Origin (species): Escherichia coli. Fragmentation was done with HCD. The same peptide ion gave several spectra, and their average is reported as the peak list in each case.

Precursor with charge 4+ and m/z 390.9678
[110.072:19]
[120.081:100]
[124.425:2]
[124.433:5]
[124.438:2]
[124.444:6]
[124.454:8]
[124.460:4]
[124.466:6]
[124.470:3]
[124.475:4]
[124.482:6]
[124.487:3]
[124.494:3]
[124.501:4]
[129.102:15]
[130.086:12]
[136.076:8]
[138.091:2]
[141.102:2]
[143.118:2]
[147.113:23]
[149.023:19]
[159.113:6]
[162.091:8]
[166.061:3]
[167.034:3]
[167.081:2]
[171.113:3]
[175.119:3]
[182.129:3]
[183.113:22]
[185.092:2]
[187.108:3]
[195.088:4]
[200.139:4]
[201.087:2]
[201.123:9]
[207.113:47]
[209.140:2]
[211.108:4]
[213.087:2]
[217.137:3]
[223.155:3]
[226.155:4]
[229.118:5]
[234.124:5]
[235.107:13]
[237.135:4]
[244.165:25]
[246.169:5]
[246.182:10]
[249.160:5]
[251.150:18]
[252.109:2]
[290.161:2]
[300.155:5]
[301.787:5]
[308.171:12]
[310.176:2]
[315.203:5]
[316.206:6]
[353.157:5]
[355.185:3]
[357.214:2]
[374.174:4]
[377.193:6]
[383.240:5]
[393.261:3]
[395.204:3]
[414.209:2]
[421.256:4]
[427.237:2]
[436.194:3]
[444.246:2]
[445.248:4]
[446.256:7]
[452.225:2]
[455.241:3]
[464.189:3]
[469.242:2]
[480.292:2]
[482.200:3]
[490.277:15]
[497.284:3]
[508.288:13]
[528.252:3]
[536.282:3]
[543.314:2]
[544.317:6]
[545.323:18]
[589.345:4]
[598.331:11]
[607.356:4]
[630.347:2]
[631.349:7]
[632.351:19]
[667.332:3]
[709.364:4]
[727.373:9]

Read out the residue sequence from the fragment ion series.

The precursor has m/z 390.9678 and charge 4+, which gives a neutral mass of 1559.842 Da.

y ladder from the C-terminus, baseline water + proton = 19.018:
y1 147.113: +128.095 = K
y2 246.182: +99.069 = V
y3 383.240: +137.058 = H
y4 497.284: +114.044 = N
y5 598.331: +101.047 = T
y6 727.373: +129.042 = E
Gap between the last y ion and the whole peptide (MH+): 833.48 = an unread stretch

b series from the N-terminal end, starting value H+ (1.007):
b2 251.150: +250.143 = a gap, perhaps H + L/I
b3 308.171: +57.021 = G
b4 421.256: +113.085 = L/I
b5 508.288: +87.032 = S
b6 607.356: +99.068 = V

Joining the ladders at b 607.356 and y 727.373: 227.13 = a gap, perhaps A + R, or L/I + N, or Q + V

The steps fix [250.143 Da]GLSV[227.13 Da]ETNHVK, where a mass stands for residues that they leave open. Mass does not tell L from I, so L stands for either.

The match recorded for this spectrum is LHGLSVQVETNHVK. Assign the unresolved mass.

LH weighs 250.143, for the gap of 250.143.
QV weighs 227.127, for the gap of 227.13.
Total: 1559.842 Da calculated, 1559.842 Da from the precursor.

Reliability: 0.99
Marked peaks: 147.113: y1; 110.072: imm(H); 251.150: b2; 129.102: y1-H2O; 490.277: b5-H2O; 508.288: b5; 130.086: y1-NH3; 308.171: b3; 598.331: y5; 246.182: y2; 727.373: y6; 353.157: int(TNH); 383.240: y3; 607.356: b6; 421.256: b4; 589.345: b6-H2O; 709.364: y6-H2O; 355.185: y6-H2O²⁺; 497.284: y4; 223.155: a2; 395.204: int(HGLS); 482.200: int(ETNH); 393.261: a4; 469.242: y8-NH3²⁺; 452.225: int(TNHV); 290.161: b3-H2O; 357.214: int(GLSV); 480.292: a5